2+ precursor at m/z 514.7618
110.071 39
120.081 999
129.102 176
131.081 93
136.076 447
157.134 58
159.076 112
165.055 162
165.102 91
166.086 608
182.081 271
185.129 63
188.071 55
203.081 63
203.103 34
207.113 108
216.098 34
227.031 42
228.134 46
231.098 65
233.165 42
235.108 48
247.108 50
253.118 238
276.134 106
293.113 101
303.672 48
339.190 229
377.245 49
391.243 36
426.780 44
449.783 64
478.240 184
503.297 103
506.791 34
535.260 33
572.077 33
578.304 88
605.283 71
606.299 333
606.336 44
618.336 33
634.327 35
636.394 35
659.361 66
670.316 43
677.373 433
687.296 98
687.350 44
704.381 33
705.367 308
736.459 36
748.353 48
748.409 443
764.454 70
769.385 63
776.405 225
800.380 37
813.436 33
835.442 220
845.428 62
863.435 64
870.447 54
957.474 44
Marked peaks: 120.081 F immonium | 131.081 a2 | 136.076 Y immonium | 159.076 b2 | 166.086 y1 | 228.134 internal QV | 235.108 y2-H2O | 253.118 y2 | 478.240 b4 | 535.260 internal SYRQ | 578.304 a5 | 606.299 b5 | 677.373 a6 | 687.350 b6-H2O | 705.367 b6 | 748.409 a7 | 776.405 b7 | 835.442 a8 | 845.428 b8-H2O | 863.435 b8 | 870.447 y7 | 957.474 y8
Possible sequences: {"ASYRQVASF": "99%"}
Elemental formula: C46H69N13O14; Mass error: +0.3 ppm; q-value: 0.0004; Source protein: Protein mono-ADP-ribosyltransferase PARP4 (PARP4, Q9UKK3); Protein positions: 1342-1350; Observed mass: 1027.509 Da; Residues whose order the peaks leave open: Y3-R4

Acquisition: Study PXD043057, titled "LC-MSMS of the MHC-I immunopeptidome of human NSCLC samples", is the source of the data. The analysed material came from Homo sapiens. The sample: material: lung tumor tissue; clinical group: non-small cell lung carcinoma; extract: MHC class I immunoprecipitation (W6/32), eluted peptides. Digestion protocol: none (no protease). These spectra were measured on orbitrap.